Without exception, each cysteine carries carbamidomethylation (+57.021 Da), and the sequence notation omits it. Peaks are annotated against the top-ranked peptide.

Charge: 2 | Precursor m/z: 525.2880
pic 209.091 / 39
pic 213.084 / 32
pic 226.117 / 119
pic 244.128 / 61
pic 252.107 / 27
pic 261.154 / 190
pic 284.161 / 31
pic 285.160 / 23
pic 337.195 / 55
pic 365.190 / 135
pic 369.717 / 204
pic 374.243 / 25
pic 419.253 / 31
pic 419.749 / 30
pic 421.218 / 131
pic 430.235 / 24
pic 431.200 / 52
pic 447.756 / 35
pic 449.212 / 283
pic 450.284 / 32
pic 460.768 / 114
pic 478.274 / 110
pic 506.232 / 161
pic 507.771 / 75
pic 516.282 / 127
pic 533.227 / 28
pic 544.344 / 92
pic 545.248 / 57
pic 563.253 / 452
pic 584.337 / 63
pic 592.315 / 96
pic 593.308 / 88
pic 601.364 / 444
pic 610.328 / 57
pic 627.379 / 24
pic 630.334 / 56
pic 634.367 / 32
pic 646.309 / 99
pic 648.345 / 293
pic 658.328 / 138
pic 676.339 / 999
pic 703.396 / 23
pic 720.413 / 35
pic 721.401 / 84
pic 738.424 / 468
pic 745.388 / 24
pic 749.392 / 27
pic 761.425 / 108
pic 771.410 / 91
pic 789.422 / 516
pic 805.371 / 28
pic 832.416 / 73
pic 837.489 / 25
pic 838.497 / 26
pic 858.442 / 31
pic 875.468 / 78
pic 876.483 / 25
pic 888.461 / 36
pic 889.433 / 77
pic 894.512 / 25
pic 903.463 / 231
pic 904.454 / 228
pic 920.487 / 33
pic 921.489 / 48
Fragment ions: 213.084 (b2) | 244.128 (y2-NH3) | 252.107 (internal HGG) | 261.154 (y2) | 284.161 (a3) | 365.190 (internal HGGL) | 369.717 (y7++) | 374.243 (y3) | 419.253 (y8++) | 421.218 (a4) | 431.200 (b4-H2O) | 447.756 (y9++) | 449.212 (b4) | 506.232 (b5) | 516.282 (p-H2O++) | 544.344 (y5) | 545.248 (b6-H2O) | 563.253 (b6) | 584.337 (y6-NH3) | 601.364 (y6) | 648.345 (a7) | 658.328 (b7-H2O) | 676.339 (b7) | 721.401 (y7-NH3) | 738.424 (y7) | 761.425 (a8) | 771.410 (b8-H2O) | 789.422 (b8) | 837.489 (y8) | 838.497 (y8 13C) | 875.468 (a9) | 894.512 (y9) | 903.463 (b9)
Interpretation: (+26)-EGVHGGLINK
ID confidence: probable
Mods: an acetaldehyde adduct on the N-terminus | Theoretical neutral mass: 1048.5665 Da | Precursor mass error: -4.9 ppm | Explained intensity: 76% | Backbone bonds with an ion: 9 of 9 | From protein: Profilin-1 (PFN1, P07737) | Observed mass: 1048.561 Da | Residues whose order the peaks leave open: none

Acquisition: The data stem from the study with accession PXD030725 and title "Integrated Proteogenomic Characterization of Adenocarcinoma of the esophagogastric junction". The origin of the sample is Homo sapiens. Experimental condition: material: esophagogastric junction tissue. enzyme=trypsin. Measurements were performed with autoflex as the instrument.